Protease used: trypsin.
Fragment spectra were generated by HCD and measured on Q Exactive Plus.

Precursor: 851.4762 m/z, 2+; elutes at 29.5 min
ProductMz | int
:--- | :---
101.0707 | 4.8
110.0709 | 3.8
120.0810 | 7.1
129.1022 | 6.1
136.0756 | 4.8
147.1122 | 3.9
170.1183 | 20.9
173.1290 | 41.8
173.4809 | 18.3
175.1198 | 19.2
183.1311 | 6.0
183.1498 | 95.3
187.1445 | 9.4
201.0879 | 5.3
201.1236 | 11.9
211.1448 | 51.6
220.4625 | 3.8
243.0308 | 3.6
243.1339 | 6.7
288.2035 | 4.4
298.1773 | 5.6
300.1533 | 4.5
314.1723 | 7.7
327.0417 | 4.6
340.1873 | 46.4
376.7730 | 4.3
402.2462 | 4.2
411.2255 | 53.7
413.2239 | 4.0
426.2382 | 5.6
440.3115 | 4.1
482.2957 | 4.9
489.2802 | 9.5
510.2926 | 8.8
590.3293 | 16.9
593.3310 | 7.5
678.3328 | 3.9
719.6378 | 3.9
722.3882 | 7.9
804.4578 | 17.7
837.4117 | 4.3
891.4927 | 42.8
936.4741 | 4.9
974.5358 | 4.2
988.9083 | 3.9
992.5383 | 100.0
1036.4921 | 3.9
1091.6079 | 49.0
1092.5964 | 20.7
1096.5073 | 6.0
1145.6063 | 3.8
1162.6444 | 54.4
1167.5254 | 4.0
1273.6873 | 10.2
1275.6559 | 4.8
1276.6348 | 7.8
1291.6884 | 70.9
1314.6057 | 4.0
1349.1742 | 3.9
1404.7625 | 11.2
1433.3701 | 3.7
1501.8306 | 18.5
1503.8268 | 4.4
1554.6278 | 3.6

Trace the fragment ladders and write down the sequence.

With m/z 851.4762 and charge 2+, the precursor has a neutral mass of 1700.938 Da.

y series read C-terminus first; origin at water plus a proton (19.018):
y1 175.1198: +156.1020 = R
y2 288.2035: +113.0837 = L/I
y3 402.2462: +114.0427 = N
y4 489.2802: +87.0340 = S
y5 590.3293: +101.0491 = T
y(n) 804.4578: +214.1285 = perhaps L/I + T (order unknown)
y(n) 891.4927: +87.0349 = S
y(n) 992.5383: +101.0456 = T
y(n) 1091.6079: +99.0696 = V
y(n) 1162.6444: +71.0365 = A
y(n) 1291.6884: +129.0440 = E
y(n) 1404.7625: +113.0741 = L/I
y(n) 1501.8306: +97.0681 = P
Step from the final y ion to the whole peptide (MH+): 200.11 = perhaps L/I + S, or T + V (order unknown)

b-ion series, N-terminus onward, starting at 1.007 (a proton):
b2 201.1236: +200.1163 = perhaps L/I + S, or T + V (order unknown)
b3 298.1773: +97.0537 = P

So far the sequence reads {200.1163}PLEAVTS{214.1285}TSNLR, with masses in place of the unread parts. L stands for leucine or isoleucine, which have the same mass.

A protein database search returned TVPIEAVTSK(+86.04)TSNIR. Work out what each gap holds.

- TV: calculated 200.116, observed 200.1163
- K(+86.04): calculated 214.132, observed 214.1285
Its calculated mass is 1700.931 Da, and the precursor gives 1700.938.

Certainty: 0.90
Matched peaks:
m/z 173.1290: a2+
m/z 175.1198: y1+
m/z 183.1498: PI-CO internal
m/z 201.0879: EA internal
m/z 201.1236: b2+
m/z 211.1448: PI internal
m/z 243.1339: IE internal
m/z 288.2035: y2+
m/z 298.1773: b3+
m/z 300.1533: EAV internal
m/z 314.1723: IEA internal
m/z 340.1873: PIE internal
m/z 402.2462: y3+
m/z 411.2255: PIEA internal
m/z 489.2802: y4+
m/z 510.2926: PIEAV internal
m/z 590.3293: y5+
m/z 593.3310: b6-H2O+
m/z 804.4578: y6+
m/z 891.4927: y7+
m/z 974.5358: y8-H2O+
m/z 992.5383: y8+
m/z 1091.6079: y9+
m/z 1145.6063: y10-NH3+
m/z 1162.6444: y10+
m/z 1273.6873: y11-H2O+
m/z 1291.6884: y11+
m/z 1404.7625: y12+
m/z 1501.8306: y13+